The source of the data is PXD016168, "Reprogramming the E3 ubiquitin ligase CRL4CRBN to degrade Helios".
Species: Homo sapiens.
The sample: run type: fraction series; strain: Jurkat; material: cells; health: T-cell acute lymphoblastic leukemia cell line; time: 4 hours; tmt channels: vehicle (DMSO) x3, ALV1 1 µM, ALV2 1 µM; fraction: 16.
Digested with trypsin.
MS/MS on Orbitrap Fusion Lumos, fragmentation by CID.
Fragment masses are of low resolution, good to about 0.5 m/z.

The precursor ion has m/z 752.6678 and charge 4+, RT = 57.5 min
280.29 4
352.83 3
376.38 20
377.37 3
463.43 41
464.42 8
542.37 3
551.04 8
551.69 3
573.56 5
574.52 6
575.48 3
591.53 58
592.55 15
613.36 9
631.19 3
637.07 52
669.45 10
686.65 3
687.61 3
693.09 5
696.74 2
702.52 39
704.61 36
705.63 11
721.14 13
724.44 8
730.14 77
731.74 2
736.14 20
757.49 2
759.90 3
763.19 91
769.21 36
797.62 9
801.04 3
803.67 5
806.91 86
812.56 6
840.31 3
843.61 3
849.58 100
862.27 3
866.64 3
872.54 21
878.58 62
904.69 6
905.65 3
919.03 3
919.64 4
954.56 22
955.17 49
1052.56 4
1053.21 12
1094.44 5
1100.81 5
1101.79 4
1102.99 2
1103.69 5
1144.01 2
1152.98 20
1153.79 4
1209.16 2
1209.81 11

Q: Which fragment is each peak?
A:
849.58 → b21^3 or b6-NH3
806.91 → b20^3
878.58 → b22^3
591.53 → y3
637.07 → y15^3 or b15^3
463.43 → y2
702.52 → b17^3
769.21 → b19^3
704.61 → y4
954.56 → b15^2 or y15^2
736.14 → b18^3
1152.98 → b19^2
376.38 → y1
592.55 → y3 isotope
705.63 → y4 isotope
669.45 → b16^3
613.36 → b14^3
464.42 → y2 isotope
574.52 → y3-NH3
904.69 → y6
573.56 → y3-H2O
803.67 → y5
687.61 → y4-NH3
862.27 → b13^2
866.64 → b6
919.03 → b14^2
575.48 → y3-NH3 isotope
377.37 → y1 isotope
686.65 → y4-H2O
905.65 → y6 isotope

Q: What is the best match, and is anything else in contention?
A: [+229.1629]-IPQNPSPHTHQQQNAPVTVIQSK[+229.1629] (99%)